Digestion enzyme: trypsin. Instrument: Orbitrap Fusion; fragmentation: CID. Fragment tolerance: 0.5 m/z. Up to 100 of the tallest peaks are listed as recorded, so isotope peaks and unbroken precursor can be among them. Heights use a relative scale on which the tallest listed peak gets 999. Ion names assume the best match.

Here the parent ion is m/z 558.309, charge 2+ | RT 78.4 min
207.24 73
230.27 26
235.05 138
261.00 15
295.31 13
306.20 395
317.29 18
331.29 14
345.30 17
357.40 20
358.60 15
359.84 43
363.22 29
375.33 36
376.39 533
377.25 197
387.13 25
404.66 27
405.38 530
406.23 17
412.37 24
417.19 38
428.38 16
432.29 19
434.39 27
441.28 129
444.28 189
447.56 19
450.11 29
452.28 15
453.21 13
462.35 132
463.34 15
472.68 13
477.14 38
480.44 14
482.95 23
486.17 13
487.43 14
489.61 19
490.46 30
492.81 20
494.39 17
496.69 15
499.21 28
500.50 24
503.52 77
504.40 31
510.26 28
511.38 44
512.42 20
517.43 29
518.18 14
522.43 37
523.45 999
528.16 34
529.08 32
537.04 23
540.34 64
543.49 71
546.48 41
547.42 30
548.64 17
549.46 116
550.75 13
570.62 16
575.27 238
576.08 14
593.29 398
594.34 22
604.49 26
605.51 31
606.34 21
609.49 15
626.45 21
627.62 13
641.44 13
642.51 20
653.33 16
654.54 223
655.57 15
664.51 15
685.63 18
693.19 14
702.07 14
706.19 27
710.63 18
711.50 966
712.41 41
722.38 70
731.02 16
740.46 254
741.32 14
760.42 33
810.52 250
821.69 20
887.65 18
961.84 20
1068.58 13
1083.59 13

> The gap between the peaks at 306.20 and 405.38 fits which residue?
The gap equals 99.18 and corresponds to valine (V), which has a residue mass of 99.07.

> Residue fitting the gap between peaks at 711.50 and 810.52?
The two peaks differ by 99.02; this matches valine (V), residue mass 99.07.

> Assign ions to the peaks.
[(523.45, "y2"), (711.50, "y4"), (376.39, "y1"), (405.38, "b4"), (593.29, "b6"), (306.20, "b3"), (740.46, "b7"), (810.52, "y5"), (575.27, "b6-H2O"), (654.54, "y3"), (377.25, "y1 iso1"), (444.28, "b5-H2O"), (235.05, "b2"), (462.35, "b5"), (441.28, "y6²⁺"), (549.46, "precursor-H2O²⁺"), (207.24, "a2"), (722.38, "b7-H2O"), (594.34, "b6 iso1"), (406.23, "b4 iso1"), (463.34, "b5 iso1"), (655.57, "y3 iso1"), (741.32, "b7 iso1"), (576.08, "b6-H2O iso1")]

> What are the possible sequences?
  SFAVGMFK(tmt) - confident, 99%

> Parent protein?
Very long-chain specific acyl-CoA dehydrogenase, mitochondrial (Acadvl, P50544), residues 73 to 80.

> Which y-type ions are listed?
y1, y2, y3, y4, y5 and y6.